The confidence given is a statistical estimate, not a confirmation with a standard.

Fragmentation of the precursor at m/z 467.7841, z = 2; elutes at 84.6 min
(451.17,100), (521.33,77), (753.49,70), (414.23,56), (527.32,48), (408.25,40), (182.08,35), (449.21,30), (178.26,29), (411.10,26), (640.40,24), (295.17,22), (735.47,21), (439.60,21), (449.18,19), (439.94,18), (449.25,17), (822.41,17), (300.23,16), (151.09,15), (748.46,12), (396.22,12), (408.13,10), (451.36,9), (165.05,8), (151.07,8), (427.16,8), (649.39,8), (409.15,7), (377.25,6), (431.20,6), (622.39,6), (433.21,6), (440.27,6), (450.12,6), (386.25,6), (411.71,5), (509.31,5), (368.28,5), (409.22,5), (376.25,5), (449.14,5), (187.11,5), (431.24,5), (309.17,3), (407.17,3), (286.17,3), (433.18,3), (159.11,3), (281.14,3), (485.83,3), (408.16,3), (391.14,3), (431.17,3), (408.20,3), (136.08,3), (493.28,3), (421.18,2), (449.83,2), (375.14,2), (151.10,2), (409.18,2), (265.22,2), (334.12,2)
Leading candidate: SVVGALLLY (confident, 99%)
Chemical formula: C45H75N9O12
Calculated monoisotopic mass: 933.5535 Da
Mass error: +0.1 ppm
Cleavages seen: 6 of 8
Taxon: Homo sapiens
Order taken from the database: S1-V2, G4-A5
Peak identities: y4 521.33, b8 753.49, b5 414.23, b6 527.32, y3 408.25, y1 182.08, b7 640.40, y2 295.17, b8-H2O 735.47, y7 748.46, b5-H2O 396.22, y6 649.39, b7-H2O 622.39, b6-H2O 509.31, b2 187.11, b3 286.17, a2 159.11, immonium Y 136.08

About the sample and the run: Sample: Homo sapiens. Sample conditions: material: brain tumor tissue; clinical group: medulloblastoma; extract: HLA class I immunoprecipitation (W6/32). Digestion protocol: none (no protease). MS instrument: Orbitrap Fusion Lumos | fragmentation: CID.